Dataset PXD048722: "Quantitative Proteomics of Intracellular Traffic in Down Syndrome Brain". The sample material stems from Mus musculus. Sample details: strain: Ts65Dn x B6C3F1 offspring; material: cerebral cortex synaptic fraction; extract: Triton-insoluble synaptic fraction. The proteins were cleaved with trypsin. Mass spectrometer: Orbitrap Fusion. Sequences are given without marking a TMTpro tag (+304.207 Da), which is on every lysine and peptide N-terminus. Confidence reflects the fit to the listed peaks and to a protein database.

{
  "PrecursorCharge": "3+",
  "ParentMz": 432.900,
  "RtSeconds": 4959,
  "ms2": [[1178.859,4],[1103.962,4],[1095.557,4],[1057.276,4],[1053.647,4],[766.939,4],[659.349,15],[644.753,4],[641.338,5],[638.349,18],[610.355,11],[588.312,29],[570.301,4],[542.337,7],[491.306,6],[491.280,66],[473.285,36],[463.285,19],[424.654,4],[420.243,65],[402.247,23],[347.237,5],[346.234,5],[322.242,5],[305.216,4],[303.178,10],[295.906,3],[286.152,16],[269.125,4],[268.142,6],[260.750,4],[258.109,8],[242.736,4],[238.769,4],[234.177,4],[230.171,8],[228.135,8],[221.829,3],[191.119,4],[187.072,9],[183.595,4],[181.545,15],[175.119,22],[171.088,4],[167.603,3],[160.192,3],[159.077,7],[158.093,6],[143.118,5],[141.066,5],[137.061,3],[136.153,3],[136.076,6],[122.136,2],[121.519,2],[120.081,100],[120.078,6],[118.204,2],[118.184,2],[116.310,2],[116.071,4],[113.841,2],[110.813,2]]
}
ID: DAFADAVQR
Chance of being right: 99%
Modified residues: only the fixed ones
Elemental formula: C50[13C]7H90N14[15N]2O18
Share of listed intensity explained: 73%
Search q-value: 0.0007
From protein: Far upstream element-binding protein 2 (Khsrp, Q3U0V1)
Observed mass: 1295.678 Da
Stretches of unproven order: none
Fragment matches: 120.081 = immonium F, 158.093 = y1-NH3, 159.077 = internal AD-CO, 175.119 = y1, 187.072 = internal AD, 228.135 = internal VQ, 258.109 = internal ADA, 286.152 = y2-NH3, 303.178 = y2, 305.216 = whole tag, 402.247 = y3, 420.243 = b1, 463.285 = a2, 473.285 = y4, 491.280 = b2, 570.301 = y5-H2O, 588.312 = y5, 610.355 = a3, 638.349 = b3, 641.338 = y6-H2O, 659.349 = y6